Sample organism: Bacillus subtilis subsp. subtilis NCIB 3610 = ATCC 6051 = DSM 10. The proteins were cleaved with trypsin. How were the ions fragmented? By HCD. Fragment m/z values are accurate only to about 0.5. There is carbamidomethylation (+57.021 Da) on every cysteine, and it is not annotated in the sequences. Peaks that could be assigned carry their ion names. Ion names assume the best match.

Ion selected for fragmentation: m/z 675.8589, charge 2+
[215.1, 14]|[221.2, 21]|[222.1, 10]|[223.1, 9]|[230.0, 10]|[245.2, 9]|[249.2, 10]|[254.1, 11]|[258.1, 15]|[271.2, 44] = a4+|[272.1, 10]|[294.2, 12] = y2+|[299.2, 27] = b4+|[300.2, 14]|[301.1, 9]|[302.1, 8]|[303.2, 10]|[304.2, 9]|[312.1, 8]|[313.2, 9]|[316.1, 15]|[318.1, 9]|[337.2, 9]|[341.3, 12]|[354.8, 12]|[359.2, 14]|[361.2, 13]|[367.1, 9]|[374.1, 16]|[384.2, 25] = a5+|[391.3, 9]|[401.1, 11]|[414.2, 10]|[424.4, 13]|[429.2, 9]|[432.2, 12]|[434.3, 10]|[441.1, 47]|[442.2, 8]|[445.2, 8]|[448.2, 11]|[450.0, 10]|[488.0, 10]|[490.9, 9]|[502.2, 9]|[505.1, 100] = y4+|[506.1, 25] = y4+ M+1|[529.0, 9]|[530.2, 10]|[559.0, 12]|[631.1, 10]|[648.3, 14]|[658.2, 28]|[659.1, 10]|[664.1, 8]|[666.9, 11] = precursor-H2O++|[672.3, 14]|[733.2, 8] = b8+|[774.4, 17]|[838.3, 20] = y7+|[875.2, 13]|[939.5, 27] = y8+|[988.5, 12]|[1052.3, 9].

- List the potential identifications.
  AGGLLTYGIPNM(ox)K (very strong)

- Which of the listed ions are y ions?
  y2, y4, y7 and y8.

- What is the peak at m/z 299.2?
  At m/z 299.2: b4+, corresponding to the first 4 residues (AGGL), charge 1+.